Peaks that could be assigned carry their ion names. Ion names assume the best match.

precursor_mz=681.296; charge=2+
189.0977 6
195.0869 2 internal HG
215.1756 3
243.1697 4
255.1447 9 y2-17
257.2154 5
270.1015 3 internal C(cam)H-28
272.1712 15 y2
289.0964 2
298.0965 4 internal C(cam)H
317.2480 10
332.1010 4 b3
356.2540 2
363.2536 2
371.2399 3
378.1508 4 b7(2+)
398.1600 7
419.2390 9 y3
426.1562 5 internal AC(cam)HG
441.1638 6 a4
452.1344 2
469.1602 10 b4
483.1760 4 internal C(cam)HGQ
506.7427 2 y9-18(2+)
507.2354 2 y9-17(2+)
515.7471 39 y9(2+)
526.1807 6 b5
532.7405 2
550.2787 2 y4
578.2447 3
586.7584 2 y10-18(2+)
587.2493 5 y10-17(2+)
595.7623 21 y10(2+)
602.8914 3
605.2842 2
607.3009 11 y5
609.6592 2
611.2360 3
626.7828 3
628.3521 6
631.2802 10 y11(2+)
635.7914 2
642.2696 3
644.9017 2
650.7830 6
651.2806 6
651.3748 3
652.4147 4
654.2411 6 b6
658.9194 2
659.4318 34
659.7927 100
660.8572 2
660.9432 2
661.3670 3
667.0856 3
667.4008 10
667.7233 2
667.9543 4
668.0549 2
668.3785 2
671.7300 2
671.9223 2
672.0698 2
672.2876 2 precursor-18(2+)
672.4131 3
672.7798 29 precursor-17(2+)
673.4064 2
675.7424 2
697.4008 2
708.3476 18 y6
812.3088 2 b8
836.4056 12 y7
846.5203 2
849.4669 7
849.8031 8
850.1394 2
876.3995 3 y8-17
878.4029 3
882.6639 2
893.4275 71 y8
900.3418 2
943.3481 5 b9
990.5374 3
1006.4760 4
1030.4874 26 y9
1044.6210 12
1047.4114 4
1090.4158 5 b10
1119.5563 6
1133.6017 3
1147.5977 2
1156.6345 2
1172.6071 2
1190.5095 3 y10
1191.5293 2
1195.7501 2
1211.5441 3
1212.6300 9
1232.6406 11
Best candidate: (carb)-GAC(cam)HGQTGMFPR [99%]
Elemental formula: C55H84N20O17S2
Bonds covered: 10 of 11
Protein match: Growth factor receptor-bound protein 2 (GRB2, P62993)
Location: 196-207
Precursor neutral mass: 1360.577 Da
Order not fixed by the main ion series: P11-R12

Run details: Biological source: Homo sapiens. Protease used: trypsin. Dissociation method: HCD.